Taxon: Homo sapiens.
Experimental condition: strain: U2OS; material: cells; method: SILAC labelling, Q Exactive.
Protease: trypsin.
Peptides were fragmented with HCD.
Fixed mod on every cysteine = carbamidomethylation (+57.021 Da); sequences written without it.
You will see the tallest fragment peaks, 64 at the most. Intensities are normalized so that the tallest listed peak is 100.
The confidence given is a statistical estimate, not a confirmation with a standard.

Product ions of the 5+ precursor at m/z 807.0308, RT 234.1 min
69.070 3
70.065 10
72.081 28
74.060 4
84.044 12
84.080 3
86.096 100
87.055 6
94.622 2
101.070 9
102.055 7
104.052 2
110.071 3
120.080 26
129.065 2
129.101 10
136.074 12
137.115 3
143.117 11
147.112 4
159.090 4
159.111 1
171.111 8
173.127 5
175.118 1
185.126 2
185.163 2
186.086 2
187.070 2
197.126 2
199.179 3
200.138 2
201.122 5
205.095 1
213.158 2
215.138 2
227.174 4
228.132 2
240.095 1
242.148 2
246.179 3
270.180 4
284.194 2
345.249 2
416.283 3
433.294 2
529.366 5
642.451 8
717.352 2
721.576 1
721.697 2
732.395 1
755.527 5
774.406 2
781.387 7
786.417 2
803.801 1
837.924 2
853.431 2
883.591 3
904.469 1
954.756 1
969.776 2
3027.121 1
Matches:
- KVFDKYM[Oxidation]TISGFQIEETIDRETSGNLEQLLLAVVK (confidence 0.90)
Modifications: oxidation on M7
Molecular formula: C180H292N44O58S
Precursor mass error: +5.0 ppm
Bonds covered: 11 of 34
Protein match: Annexin A5 (ANXA5, P08758)
Position in protein: 208-242
Taxon: Homo sapiens
Precursor neutral mass: 4030.118 Da
Order not shown by the fragments: K1-F12, E15-E27
Ions assigned: {"imm. V": 72.081, "y1^2": 74.060, "imm. E-H2O": 84.044, "imm. K-NH3": 84.080, "imm. L/I": 86.096, "imm. N": 87.055, "imm. Q": 101.070, "imm. E": 102.055, "imm. M": 104.052, "imm. F": 120.080, "y1-H2O": 129.101, "imm. Y": 136.074, "AV-CO internal": 143.117, "y1": 147.112, "AV internal": 171.111, "y3^2": 173.127, "LA internal": 185.126, "TI-H2O internal": 197.126, "LL-CO internal": 199.179, "NL-CO internal": 200.138, "IS internal": 201.122, "GF internal": 205.095, "TI internal": 215.138, "LL internal": 227.174, "NL internal": 228.132, "QI internal": 242.148, "y2": 246.179, "AVV internal": 270.180, "LAV internal": 284.194, "y3": 345.249, "y4": 416.283, "y5": 529.366, "y6": 642.451, "b12^2": 717.352, "y7": 755.527, "b13^2": 781.387, "y21^3": 786.417, "b14^2": 837.924, "y8": 883.591}